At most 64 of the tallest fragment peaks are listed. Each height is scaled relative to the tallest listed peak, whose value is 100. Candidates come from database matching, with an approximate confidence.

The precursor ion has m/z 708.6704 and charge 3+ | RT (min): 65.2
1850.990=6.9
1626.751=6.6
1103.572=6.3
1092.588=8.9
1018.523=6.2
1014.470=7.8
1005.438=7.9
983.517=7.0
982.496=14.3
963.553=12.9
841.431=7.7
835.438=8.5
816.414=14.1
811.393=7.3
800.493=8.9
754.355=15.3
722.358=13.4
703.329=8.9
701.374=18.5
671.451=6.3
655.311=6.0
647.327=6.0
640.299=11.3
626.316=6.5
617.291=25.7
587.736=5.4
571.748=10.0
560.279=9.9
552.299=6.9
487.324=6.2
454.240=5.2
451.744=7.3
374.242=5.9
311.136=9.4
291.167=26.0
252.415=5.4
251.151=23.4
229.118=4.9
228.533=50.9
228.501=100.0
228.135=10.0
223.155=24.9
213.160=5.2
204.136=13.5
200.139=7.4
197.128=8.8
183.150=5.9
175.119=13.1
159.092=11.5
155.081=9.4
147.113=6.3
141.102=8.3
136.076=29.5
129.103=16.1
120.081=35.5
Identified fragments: y1 = 204.136, y2 = 291.167, y5 = 617.291, y8 = 1005.438, y9²⁺ = 571.748, b2 = 251.151, b6 = 722.358, b7 = 835.438, b8 = 982.496, b9²⁺ = 560.279, b10²⁺ = 640.299, b12²⁺ = 754.355, a2 = 223.155, imm. F = 120.081
Interpretation: HLNEIDLFHC(cam)IDPNDSK(cam)
Estimated confidence: 0.40
Also possible: HLNEIDLFHC(cam)IDPND(cam)SK (0.10)
Precursor neutral mass: 2122.989 Da

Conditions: Sampled organism(s): Homo sapiens. Sample conditions: strain: A549; material: cells. Digestion protease: trypsin. The measurements used Orbitrap Exploris 480 as the mass spectrometer and HCD for fragmentation.